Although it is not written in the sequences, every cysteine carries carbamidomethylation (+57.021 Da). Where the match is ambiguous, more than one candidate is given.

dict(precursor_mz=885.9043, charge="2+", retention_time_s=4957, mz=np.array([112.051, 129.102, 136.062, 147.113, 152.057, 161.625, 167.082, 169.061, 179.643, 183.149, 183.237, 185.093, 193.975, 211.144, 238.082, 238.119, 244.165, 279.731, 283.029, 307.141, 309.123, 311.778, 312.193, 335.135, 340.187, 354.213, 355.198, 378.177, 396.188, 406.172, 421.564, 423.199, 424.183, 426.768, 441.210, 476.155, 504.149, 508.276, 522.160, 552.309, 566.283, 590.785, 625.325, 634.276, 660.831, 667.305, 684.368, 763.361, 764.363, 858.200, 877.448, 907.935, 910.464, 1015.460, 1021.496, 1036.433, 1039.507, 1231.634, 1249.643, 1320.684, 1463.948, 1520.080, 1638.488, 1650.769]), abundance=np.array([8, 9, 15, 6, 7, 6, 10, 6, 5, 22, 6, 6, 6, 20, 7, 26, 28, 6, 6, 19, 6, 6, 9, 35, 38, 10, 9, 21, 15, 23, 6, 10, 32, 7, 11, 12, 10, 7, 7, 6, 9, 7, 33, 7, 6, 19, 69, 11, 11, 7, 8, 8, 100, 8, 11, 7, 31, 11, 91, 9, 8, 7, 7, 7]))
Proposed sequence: EGS[Phospho]PAPLEPEPGASQPK
Confidence in the match: 90%
Chemical formula: C73H116N19O30P | Calculated mass: 1769.7873 Da | Error: +3.8 ppm | Matched intensity: 59% | Bonds covered: 7 of 16 | Precursor neutral mass: 1769.794 Da | Stretches of unproven order: E1-P4, P6-L7, P9-E10, P11-Q15
Fragment annotation:
| m/z | ion |
|---|---|
| 129.102 | y(1)-18 |
| 147.113 | y(1) |
| 169.061 | b(2)-18 |
| 183.149 | internal PL-28 |
| 211.144 | internal PL |
| 244.165 | y(2) |
| 340.187 | internal PLE |
| 354.213 | y(3)-18 |
| 355.198 | y(3)-17 |
| 424.183 | b(5)-98 |
| 441.210 | internal PGASQ |
| 504.149 | b(5)-18 |
| 508.276 | internal PAPLE |
| 522.160 | b(5) |
| 566.283 | internal PLEPE |
| 625.325 | y(12)^2 |
| 684.368 | y(7) |
| 763.361 | b(8)-98 |
| 910.464 | y(9) |
| 1021.496 | y(10)-18 |
| 1039.507 | y(10) |
| 1231.634 | y(12)-18 |
| 1249.643 | y(12) |
| 1320.684 | y(13) |

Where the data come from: The biological source of the sample is Mus musculus. Conditions of this sample: material: cerebellar neural progenitor cells (primary culture); extract: phosphopeptides. The digestion used trypsin. The measurements were made on LTQ Orbitrap Elite.